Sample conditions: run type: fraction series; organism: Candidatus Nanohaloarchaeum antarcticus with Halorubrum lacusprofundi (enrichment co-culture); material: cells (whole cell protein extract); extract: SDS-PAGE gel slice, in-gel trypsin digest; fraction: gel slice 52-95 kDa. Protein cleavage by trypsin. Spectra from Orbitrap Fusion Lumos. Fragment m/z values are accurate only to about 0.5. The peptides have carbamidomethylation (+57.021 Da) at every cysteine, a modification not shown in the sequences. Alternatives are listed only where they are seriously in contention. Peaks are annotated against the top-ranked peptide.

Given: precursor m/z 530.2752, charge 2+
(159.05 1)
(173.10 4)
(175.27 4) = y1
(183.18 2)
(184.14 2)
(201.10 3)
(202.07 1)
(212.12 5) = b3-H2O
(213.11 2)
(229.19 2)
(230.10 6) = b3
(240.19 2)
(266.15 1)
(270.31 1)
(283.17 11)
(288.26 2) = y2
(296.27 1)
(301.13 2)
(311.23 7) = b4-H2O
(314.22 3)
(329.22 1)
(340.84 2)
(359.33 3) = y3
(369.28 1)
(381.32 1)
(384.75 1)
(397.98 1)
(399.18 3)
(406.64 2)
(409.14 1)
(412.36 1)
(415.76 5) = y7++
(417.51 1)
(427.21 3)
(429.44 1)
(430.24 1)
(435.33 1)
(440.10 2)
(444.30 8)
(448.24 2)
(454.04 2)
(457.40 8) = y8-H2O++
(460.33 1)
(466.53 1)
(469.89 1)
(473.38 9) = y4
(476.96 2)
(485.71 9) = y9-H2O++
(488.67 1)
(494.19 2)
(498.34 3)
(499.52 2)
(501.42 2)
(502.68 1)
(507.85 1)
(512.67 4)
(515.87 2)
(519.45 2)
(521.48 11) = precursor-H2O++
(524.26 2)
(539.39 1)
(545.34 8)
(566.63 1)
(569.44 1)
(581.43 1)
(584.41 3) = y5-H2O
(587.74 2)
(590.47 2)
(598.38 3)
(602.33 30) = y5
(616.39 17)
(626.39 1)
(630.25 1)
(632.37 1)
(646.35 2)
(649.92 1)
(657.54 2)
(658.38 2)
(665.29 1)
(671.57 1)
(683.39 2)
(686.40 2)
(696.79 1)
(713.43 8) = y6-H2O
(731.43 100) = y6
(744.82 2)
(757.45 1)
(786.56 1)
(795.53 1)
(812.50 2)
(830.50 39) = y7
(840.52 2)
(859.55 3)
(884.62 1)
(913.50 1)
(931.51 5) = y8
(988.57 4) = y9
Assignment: AGTVEENALR
Conf.: 0.99
Modified residues: none
Theoretical neutral mass: 1058.5356 Da
Precursor mass error: +0.2 ppm
Explained intensity: 60%
Bond coverage: 9 of 9
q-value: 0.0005
Neutral mass: 1058.536 Da